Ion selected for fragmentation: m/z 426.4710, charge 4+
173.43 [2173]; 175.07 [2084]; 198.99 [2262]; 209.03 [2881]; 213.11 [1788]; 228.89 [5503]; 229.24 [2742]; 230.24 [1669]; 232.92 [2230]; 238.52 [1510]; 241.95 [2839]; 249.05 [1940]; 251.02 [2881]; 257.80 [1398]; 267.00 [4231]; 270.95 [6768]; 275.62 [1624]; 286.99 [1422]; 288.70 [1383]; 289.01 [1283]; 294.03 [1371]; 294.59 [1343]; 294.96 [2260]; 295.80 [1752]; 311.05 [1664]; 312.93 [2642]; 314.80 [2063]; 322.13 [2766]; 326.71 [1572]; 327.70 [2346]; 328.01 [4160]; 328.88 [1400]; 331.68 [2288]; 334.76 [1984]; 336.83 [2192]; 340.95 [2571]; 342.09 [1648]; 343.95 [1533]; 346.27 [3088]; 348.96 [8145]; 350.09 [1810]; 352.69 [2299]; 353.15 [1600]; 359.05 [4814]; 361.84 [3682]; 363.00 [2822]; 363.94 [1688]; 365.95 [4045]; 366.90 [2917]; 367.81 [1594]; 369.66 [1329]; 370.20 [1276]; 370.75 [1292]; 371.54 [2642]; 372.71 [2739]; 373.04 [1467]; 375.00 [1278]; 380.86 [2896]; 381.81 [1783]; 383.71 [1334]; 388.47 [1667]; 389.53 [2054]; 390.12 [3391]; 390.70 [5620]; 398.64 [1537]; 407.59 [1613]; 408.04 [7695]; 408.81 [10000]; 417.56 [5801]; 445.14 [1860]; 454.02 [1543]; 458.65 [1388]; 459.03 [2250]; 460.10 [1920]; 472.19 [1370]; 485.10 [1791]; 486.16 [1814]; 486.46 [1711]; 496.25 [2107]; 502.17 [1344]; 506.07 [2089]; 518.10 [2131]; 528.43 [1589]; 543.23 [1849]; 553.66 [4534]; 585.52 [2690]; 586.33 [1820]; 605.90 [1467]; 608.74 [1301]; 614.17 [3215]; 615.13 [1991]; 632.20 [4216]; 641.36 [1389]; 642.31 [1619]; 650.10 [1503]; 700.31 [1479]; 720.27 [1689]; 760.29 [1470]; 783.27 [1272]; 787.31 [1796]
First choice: HAHLQLDKQEEAQR
Assignment confidence: 99%
Mods: none
Monoisotopic mass: 1701.8547 Da
Share of listed intensity explained: 10%
Backbone bonds with an ion: 7 of 13
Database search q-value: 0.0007
Precursor neutral mass: 1701.855 Da
Order taken from the database: H1-A2, L4-L6, E10-Q13
Interpreted peaks: 175.07 -> y1; 209.03 -> b2; 346.27 -> b3; 408.04 -> b7++; 472.19 -> b8++; 502.17 -> y8++; 632.20 -> y5; 700.31 -> b6; 760.29 -> y6

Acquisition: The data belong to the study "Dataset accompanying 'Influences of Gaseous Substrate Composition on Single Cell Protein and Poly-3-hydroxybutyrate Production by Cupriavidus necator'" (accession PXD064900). Sampled organism(s): Cupriavidus necator H16. Experimental condition: strain: H16 (ATCC 17699); material: cell pellet; medium: defined minimal medium DSM 55 modified. Peptides were produced with trypsin as the protease. Instrument = Orbitrap Fusion Lumos. The fragment scans are low resolution (about ±0.5 m/z).